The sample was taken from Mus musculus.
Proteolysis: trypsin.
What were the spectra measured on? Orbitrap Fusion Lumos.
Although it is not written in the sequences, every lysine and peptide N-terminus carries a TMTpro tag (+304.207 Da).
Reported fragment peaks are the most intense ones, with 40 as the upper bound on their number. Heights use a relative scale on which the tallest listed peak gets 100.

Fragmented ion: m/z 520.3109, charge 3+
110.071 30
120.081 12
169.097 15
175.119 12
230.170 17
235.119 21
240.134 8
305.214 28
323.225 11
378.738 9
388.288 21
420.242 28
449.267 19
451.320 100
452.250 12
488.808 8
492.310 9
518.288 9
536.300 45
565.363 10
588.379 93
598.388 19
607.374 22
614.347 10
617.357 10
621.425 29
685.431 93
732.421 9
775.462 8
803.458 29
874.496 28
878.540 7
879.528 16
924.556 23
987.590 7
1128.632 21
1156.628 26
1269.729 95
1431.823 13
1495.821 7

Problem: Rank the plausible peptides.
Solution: SGSVPAAPHK (prob. 0.99)

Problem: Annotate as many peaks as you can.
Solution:
451.320: y1
685.431: y3
588.379: y2
536.300: b3
110.071: imm. H
803.458: b6
305.214: intact tag
874.496: b7
924.556: y6
235.119: int PH
449.267: b2
169.097: int PA
617.357: b4-H2O
732.421: b5
518.288: b3-H2O
378.738: y4(2+)
240.134: int PAA
775.462: a6

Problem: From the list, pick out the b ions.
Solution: b2, b3, b5, b6 and b7.

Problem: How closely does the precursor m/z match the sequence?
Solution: Taking 520.3114 as the calculated m/z, the error equals -1.0 ppm.